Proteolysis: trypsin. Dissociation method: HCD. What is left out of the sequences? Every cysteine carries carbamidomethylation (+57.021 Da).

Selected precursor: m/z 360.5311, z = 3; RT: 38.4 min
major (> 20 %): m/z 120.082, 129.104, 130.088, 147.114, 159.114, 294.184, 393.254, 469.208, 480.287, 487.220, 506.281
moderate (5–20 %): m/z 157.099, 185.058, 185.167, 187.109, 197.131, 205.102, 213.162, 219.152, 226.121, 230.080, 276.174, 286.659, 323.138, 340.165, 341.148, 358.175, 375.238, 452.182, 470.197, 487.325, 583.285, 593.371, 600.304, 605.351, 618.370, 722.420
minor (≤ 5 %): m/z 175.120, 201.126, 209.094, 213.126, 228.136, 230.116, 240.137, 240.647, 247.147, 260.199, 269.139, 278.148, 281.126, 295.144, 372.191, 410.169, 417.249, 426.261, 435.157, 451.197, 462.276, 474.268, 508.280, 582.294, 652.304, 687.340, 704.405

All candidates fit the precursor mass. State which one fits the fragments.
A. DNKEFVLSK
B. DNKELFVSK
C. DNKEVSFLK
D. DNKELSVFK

D
Compare the matched b and y ions: 6 for A, 9 for B, 7 for C and 13 for D.

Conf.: 99%
Labelled peaks: 120.082 is Imm-F; 129.104 is y1-H2O; 130.088 is y1-NH3; 147.114 is y1; 159.114 is internal SV-CO; 187.109 is internal SV; 197.131 is y3^2; 201.126 is internal LS; 219.152 is internal VF-CO; 230.080 is b2; 240.647 is y4^2; 247.147 is internal VF; 276.174 is y2-H2O; 294.184 is y2; 340.165 is b3-H2O; 341.148 is b3-NH3; 358.175 is b3; 372.191 is internal NKE; 393.254 is y3; 417.249 is y7-NH3^2; 462.276 is y4-H2O; 469.208 is b4-H2O; 470.197 is b4-NH3; 474.268 is y8-NH3^2; 480.287 is y4; 487.220 is b4; 582.294 is b5-H2O; 593.371 is y5; 600.304 is b5; 687.340 is b6; 704.405 is y6-H2O; 722.420 is y6